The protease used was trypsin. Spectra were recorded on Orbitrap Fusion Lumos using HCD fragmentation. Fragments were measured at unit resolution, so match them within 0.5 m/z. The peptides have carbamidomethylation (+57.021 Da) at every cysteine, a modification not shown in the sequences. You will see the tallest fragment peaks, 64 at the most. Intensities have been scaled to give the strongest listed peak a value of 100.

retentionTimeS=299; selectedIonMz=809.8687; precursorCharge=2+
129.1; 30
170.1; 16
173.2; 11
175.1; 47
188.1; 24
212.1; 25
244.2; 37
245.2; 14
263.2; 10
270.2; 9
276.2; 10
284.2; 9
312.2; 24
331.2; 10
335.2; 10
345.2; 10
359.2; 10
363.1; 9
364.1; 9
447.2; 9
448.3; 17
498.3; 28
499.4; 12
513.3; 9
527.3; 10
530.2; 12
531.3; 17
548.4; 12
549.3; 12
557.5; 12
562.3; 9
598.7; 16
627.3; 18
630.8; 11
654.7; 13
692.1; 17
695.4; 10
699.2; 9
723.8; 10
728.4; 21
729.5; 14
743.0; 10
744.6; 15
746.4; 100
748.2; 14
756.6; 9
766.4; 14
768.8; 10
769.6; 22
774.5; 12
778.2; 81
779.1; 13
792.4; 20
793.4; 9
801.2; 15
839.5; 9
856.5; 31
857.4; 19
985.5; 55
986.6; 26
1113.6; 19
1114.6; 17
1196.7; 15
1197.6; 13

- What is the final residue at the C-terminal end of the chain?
  Arginine, symbol R.

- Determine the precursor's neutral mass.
  1617.723 Da; that is (m/z − 1.00728) times 2.

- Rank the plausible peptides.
  ATGEM(ox)KEQTEWHR, probability 0.99

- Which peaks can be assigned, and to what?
  b7-NH3	746.4
y7	985.5
y1	175.1
y6	856.5
y3	498.3
y7 iso1	986.6
b3-H2O	212.1
y2	312.2
y5	728.4
y8	1113.6
y6 iso1	857.4
y4	627.3
y8 iso1	1114.6
prec-H2O^2	801.2
y12^2	774.5
y8^2	557.5
y3 iso1	499.4
b2	173.2
y9^2	630.8
y11^2	723.8
y10^2	695.4
b4	359.2
a4	331.2

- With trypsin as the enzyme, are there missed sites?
  Yes, 1; the enzyme did not cut after K6.